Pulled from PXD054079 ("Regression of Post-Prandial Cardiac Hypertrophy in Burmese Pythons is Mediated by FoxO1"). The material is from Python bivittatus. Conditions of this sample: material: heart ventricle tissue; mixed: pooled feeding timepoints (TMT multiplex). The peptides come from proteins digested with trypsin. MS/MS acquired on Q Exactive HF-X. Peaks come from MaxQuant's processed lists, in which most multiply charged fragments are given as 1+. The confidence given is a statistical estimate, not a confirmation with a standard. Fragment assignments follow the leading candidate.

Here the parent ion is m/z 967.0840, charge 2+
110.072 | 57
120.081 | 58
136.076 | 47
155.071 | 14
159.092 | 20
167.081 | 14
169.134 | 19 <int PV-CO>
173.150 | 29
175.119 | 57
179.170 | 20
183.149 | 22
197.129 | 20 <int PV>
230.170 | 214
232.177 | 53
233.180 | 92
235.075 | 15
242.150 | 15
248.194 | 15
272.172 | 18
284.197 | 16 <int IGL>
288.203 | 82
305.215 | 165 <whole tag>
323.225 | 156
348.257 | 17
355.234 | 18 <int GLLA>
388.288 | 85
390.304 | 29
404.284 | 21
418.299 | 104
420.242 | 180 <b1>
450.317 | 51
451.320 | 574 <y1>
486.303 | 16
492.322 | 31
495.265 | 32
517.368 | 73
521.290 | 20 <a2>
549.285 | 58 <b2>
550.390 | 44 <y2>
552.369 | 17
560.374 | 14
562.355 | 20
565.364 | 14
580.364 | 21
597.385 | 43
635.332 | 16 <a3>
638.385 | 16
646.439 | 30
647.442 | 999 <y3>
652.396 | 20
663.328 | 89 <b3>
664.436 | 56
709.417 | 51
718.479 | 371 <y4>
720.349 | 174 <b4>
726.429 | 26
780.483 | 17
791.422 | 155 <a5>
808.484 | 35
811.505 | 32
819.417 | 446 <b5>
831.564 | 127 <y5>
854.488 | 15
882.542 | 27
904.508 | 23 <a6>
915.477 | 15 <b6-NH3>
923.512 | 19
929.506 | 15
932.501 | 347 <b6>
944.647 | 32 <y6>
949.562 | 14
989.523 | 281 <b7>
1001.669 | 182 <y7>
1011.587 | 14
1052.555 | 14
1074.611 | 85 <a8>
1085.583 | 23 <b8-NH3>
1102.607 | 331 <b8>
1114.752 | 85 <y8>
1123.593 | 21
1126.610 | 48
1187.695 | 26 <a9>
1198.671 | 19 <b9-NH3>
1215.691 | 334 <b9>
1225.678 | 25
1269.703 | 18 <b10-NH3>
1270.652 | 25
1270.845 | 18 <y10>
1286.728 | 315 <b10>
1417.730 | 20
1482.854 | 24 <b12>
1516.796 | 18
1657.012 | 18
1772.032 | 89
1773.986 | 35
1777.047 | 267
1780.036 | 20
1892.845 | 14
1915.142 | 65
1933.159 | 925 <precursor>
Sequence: (tmtpro)-DENGVIGLLAPVK(tmtpro) - confident, 99%
Mass error: -0.3 ppm; Matched intensity: 71%; Backbone bonds with an ion: 12 of 12; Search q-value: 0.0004; Protein: Regulator of chromosome condensation (RCC1, A0A9F5MZB8); Taxon: Python bivittatus; Residues the ladder does not order: none